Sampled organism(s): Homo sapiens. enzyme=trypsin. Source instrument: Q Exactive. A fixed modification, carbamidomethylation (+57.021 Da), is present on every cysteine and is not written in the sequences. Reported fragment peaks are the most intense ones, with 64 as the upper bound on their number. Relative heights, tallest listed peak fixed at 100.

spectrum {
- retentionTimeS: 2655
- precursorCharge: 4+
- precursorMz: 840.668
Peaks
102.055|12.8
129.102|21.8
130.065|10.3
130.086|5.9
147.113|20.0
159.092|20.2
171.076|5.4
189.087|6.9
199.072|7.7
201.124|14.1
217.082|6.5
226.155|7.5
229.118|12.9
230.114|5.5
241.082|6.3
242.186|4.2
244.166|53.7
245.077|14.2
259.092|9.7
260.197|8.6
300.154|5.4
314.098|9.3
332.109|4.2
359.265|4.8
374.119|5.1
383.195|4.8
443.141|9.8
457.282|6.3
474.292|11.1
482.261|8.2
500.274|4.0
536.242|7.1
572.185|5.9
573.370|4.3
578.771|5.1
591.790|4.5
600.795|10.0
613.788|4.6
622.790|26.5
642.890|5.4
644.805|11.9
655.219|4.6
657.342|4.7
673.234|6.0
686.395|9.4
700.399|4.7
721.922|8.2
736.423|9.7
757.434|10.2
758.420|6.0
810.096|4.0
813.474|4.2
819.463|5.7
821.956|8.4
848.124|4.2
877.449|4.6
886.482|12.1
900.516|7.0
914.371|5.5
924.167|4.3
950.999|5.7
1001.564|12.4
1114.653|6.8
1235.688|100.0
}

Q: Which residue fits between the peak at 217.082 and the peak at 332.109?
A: Spacing 115.027 -> aspartate (D), residue mass 115.027.

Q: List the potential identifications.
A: ESDEETQIKVNWEEEAASGLLTSLKDNVPK (99%)

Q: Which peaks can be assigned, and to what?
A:
y2 244.166
y1-H2O 129.102
W immonium 159.092
y1 147.113
DE internal 245.077
SL internal 201.124
a1 102.055
y9 1001.564
y17++ 886.482
y15++ 757.434
b4-H2O 443.141
EE internal 259.092
y13++ 686.395
b3-H2O 314.098
y16++ 821.956
y14++ 721.922
b2-H2O 199.072
y2-H2O 226.155
y8 900.516
a2 189.087
y10 1114.653
b2 217.082
EE-H2O internal 241.082
y4 457.282
b6-H2O 673.234
b5-H2O 572.185
y1-NH3 130.086
y18++ 950.999
b8-H2O 914.371
TQ internal 230.114
DEE internal 374.119
y6 700.399
y25+++ 924.167
b3 332.109
IK internal 242.186
y22+++ 810.096